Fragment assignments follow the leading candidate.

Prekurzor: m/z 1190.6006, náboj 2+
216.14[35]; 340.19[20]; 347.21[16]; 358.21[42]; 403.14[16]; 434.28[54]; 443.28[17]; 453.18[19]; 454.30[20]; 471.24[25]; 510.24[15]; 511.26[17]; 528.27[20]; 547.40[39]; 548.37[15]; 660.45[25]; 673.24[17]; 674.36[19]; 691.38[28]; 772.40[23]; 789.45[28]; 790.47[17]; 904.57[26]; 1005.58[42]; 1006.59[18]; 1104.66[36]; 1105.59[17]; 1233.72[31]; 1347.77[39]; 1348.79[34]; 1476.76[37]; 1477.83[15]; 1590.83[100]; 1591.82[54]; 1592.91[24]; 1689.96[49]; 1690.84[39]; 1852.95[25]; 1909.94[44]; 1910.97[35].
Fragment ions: 347.21 is y3 +SIK | 434.28 is y4 +S | 547.40 is y5 +L | 660.45 is y6 +I | 789.45 is y7 +E | 1005.58 is y9 +TD | 1104.66 is y10 +V | 1233.72 is y11 +E | 1347.77 is y12 +N | 1476.76 is y13 +E | 1590.83 is y14 +N | 1689.96 is y15 +V | 1852.95 is y16 +Y | 1909.94 is y17 +G | 358.21 is b4 | 471.24 is b5 +L | 528.27 is b6 +G | 691.38 is b7 +Y | 790.47 is b8 +V | 340.19 is b4-H2O | 453.18 is b5-H2O | 454.30 is b5-NH3 | 510.24 is b6-H2O | 511.26 is b6-NH3 | 673.24 is b7-H2O | 674.36 is b7-NH3 | 772.40 is b8-H2O | 443.28 is a5 | 904.57 is y8 or b9 | 548.37 is y5 iso1 | 1006.59 is y9 iso1 | 1105.59 is y10 iso1 | 1348.79 is y12 iso1 | 1477.83 is y13 iso1 | 1690.84 is y15 iso1 | 1910.97 is y17 iso1
Proposed sequence: AASQLGYVNENEVTDEILSSIK, near certain
Modified residues: none; Formula: C102H166N26O39; Theoretical neutral mass: 2379.1805 Da; Mass error: +2.6 ppm; Explained intensity: 89%; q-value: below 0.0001; Source protein: Delta-aminolevulinic acid dehydratase (Nmar_0509, A9A1Z2); Protein positions: 283-304; Observed mass: 2379.187 Da; Order not fixed by the main ion series: A1-Q4, T14-D15, S20-K22

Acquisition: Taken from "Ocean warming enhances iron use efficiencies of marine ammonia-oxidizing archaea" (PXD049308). Taxonomy: Nitrosopumilus maritimus SCM1. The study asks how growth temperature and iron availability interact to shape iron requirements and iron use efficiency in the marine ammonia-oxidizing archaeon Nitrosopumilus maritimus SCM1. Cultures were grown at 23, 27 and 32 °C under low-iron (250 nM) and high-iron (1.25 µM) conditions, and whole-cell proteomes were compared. Conditions of this sample: strain: SCM1; material: whole cells; medium: trace metal clean medium with 1 mM ammonia. The proteins underwent trypsin digestion. Data acquired on Orbitrap Fusion. Fragment masses are of low resolution, good to about 0.5 m/z.